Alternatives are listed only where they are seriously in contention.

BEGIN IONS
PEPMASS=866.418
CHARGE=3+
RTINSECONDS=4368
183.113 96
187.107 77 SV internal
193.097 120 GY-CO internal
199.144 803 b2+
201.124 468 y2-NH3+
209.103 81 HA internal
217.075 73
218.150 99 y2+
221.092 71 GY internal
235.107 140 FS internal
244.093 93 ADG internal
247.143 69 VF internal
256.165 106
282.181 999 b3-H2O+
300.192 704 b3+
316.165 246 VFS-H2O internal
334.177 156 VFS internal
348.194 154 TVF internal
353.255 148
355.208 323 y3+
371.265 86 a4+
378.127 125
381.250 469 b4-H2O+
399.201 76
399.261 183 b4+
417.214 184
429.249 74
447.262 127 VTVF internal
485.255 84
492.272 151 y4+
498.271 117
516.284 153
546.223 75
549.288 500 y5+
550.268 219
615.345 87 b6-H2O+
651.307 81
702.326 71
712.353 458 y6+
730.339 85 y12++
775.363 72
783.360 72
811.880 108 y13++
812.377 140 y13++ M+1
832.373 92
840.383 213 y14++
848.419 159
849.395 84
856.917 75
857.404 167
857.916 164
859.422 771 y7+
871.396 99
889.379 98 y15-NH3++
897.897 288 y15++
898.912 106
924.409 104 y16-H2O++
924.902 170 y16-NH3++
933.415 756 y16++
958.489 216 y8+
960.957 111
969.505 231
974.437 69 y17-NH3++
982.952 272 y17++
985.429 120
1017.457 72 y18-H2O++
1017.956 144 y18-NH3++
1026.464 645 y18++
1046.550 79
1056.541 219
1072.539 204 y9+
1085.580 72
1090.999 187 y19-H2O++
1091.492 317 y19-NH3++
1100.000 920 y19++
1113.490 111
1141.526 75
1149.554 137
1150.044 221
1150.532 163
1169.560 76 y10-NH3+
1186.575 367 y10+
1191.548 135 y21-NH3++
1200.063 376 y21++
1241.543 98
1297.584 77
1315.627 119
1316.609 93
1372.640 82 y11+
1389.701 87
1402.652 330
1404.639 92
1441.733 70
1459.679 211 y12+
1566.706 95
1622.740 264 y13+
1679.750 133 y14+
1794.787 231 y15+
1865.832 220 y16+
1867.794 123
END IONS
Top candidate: VVTVFSVADGYSE[Carbamidomethyl]NNVFYGHHAK
Conf.: moderate
Not ruled out: none in contention
Neutral mass: 2596.232 Da

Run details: Species of origin: Mus musculus. Sample details: strain: C57BL/6; material: jejunum enterocytes. Proteins were cut into peptides with trypsin. Fragmentation: HCD.